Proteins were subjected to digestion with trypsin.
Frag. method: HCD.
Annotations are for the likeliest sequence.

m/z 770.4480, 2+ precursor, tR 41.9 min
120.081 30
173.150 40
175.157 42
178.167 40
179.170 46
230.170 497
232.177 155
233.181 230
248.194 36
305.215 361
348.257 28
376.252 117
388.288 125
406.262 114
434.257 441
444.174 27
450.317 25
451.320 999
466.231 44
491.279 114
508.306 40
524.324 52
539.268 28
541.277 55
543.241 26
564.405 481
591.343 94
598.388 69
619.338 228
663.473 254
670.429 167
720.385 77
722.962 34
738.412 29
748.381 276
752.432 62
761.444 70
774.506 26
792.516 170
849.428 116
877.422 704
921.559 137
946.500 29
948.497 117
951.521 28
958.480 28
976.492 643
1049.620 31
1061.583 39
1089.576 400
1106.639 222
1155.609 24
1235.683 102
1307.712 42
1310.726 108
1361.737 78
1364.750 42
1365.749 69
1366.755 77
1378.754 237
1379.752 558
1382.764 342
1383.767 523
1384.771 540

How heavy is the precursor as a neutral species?
Using (m/z − 1.00728) × 2, the mass is 1538.881 Da.

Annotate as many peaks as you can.
451.320 y1; 877.422 b5; 976.492 b6; 564.405 y2; 434.257 b1; 1089.576 b7; 305.215 cleaved tag; 748.381 b4; 663.473 y3; 619.338 b3; 1106.639 y7; 792.516 y4; 921.559 y5; 948.497 a6; 849.428 a5; 406.262 a1; 491.279 b2; 591.343 a3; 720.385 a4; 761.444 p-18^2; 1061.583 a7; 1049.620 y6; 958.480 b6-18; 444.174 internal GQEE; 774.506 y4-18

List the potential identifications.
- [TMTpro]-EGQEEVLK[TMTpro] | almost certain

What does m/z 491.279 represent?
The ion b2 gives the peak at m/z 491.279; it corresponds to the first 2 residues (EG), charge 1+.